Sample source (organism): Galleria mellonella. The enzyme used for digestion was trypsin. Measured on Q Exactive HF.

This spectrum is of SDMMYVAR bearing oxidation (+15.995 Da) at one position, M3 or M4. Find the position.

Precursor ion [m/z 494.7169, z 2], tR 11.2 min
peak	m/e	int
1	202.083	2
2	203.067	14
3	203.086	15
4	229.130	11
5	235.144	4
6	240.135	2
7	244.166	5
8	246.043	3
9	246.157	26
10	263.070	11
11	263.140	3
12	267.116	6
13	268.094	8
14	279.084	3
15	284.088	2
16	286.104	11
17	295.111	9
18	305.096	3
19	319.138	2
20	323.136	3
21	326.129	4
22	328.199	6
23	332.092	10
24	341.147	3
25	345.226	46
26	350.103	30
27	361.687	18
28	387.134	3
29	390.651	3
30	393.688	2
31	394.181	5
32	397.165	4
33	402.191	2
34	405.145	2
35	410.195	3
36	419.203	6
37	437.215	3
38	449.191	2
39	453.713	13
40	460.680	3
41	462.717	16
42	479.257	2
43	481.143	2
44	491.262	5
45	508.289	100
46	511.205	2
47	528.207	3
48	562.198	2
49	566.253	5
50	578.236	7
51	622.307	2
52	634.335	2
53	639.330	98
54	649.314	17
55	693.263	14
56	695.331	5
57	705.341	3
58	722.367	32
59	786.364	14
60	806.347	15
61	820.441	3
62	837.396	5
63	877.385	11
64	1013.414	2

The modified site is M3, giving SDM(ox)MYVAR. The assignment to M3 agrees with b3 at 350.103 and y5 at 639.330, while the assignment to M4 does not.

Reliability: confident, 99%
Fragment ions: 203.07 b2 | 229.13 y2-NH3 | 235.14 int(YV-CO) | 246.16 y2 | 263.07 int(DM(ox)) | 263.14 int(YV) | 267.12 int(MY-CO) | 279.08 int(M(ox)M) | 286.10 b3-CH4SO | 295.11 int(MY) | 328.20 y3-NH3 | 332.09 b3-H2O | 345.23 y3 | 350.10 b3 | 361.69 y6-CH4SO^2 | 393.69 y6^2 | 394.18 int(MYV) | 462.72 precursor-CH4SO^2 | 481.14 b4 | 491.26 y4-NH3 | 508.29 y4 | 622.31 y5-NH3 | 639.33 y5 | 722.37 y6-CH4SO | 786.36 y6 | 837.40 y7-CH4SO
Probable co-eluting peptide: GHMAMHDGTTVSLK/3 at m/z 495.57, with 326.13 b3 | 397.17 b4 | 528.21 b5 | 820.44 y8